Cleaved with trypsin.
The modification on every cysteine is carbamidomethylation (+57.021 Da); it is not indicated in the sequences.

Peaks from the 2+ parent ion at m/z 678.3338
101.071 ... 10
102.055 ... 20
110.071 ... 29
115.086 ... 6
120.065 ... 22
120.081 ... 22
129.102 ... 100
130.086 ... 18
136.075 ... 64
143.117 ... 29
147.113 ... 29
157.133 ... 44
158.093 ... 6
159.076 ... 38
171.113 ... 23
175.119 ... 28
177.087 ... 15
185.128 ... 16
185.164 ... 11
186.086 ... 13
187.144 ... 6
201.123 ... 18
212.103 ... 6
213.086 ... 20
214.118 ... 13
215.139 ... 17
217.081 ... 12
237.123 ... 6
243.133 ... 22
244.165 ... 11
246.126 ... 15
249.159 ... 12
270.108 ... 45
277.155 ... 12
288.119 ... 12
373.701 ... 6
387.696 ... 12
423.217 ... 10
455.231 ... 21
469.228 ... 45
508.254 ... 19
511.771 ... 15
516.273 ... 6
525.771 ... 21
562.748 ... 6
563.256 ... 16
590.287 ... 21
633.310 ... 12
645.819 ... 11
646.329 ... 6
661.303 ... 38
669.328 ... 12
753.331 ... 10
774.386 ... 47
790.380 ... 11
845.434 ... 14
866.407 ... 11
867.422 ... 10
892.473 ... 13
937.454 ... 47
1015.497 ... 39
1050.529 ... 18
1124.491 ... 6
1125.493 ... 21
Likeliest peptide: ALSDHHIYLEGT - 99%
PTMs: none; Calculated monoisotopic mass: 1354.6517 Da; Taxon: Homo sapiens; Measured neutral mass: 1354.653 Da; Order not shown by the fragments: A1-L2, S3-H6
Peak annotations:
y1-H2O	102.055
H immonium	110.071
y1	120.065
Y immonium	136.075
a2	157.133
y2-H2O	159.076
y2	177.087
b2	185.128
int LS	201.123
int LE-CO	215.139
int LE	243.133
a3	244.165
int IY-CO	249.159
int IY	277.155
y3-H2O	288.119
b7²⁺	387.696
b8²⁺	469.228
b9²⁺	525.771
b10²⁺	590.287
a6	633.310
b6	661.303
p-H2O²⁺	669.328
b7	774.386
b8	937.454
b9	1050.529